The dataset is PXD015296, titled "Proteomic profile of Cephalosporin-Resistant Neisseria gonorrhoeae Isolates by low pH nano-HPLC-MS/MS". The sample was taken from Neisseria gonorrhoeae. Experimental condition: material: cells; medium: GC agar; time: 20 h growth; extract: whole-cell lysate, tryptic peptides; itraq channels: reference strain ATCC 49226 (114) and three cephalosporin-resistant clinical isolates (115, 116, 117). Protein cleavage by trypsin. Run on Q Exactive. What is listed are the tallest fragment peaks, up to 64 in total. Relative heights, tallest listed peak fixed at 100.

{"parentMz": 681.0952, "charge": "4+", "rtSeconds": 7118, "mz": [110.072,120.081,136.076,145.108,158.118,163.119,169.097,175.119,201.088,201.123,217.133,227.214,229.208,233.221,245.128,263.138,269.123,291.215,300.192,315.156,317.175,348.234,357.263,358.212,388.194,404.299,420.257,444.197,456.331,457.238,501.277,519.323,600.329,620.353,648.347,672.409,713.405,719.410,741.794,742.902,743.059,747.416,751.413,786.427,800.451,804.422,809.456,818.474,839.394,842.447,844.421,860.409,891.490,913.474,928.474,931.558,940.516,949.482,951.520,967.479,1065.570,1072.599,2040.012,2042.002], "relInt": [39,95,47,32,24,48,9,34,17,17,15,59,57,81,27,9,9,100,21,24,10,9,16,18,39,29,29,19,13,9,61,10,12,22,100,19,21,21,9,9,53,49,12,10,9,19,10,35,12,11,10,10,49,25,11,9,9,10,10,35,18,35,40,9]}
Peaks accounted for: 648.347 = b5; 120.081 = imm. F; 501.277 = b4; 747.416 = b6; 388.194 = b3; 110.072 = imm. H; 175.119 = y1; 145.108 = tag ion; 620.353 = a5; 1065.570 = y10; 809.456 = y7
Call: (itraq4)-GGELFVFADLDSNFNAAEGVHVIR [fairly high]
Modifications: an iTRAQ 4-plex tag on the N-terminus; Elemental formula: C120[13C]3H185N32[15N]O37; Calculated monoisotopic mass: 2720.3680 Da; Bonds covered: 7 of 23; Measured neutral mass: 2720.352 Da; Residues the ladder does not order: G1-E3, F7-F14, N15-A17, E18-I23